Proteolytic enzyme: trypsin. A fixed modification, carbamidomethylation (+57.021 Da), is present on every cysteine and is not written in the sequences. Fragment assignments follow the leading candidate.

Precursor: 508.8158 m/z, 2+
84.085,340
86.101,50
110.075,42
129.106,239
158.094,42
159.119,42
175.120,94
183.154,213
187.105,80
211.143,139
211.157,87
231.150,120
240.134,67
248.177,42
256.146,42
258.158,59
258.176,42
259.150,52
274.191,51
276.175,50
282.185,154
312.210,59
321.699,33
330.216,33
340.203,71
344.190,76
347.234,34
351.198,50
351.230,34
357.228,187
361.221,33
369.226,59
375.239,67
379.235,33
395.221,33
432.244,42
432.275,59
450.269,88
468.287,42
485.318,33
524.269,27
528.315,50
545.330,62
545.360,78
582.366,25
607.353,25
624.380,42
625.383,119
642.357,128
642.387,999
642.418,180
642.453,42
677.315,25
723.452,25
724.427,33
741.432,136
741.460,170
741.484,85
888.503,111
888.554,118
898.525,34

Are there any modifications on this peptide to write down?
No, nothing to report.

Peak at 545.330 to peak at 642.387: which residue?
The distance between the peaks is 97.057, which fits the residue mass of proline (P), 97.053.

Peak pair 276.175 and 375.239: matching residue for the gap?
With a residue mass of 99.068, valine (V) matches the gap of 99.064.

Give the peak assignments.
158.09 y1-NH3; 175.12 y1; 248.18 a2; 258.16 b2-H2O; 274.19 y2; 276.18 b2; 321.70 y6 2+; 344.19 y3-NH3; 357.23 b3-H2O; 361.22 y3; 375.24 b3; 528.32 y5-NH3; 545.33 y5; 624.38 y6-H2O; 642.39 y6; 723.45 y7-H2O; 724.43 y7-NH3; 741.46 y7

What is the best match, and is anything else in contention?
{"KFVPLASVR": 0.99}

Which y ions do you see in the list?
y1, y2, y3, y5, y6 and y7.

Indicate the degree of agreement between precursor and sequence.
The deviation from the calculated m/z of 508.8162 is -0.8 ppm.

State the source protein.
Aspartate-semialdehyde dehydrogenase (asd, A0AB36S3L8, Helicobacter pylori), residues 32 to 40.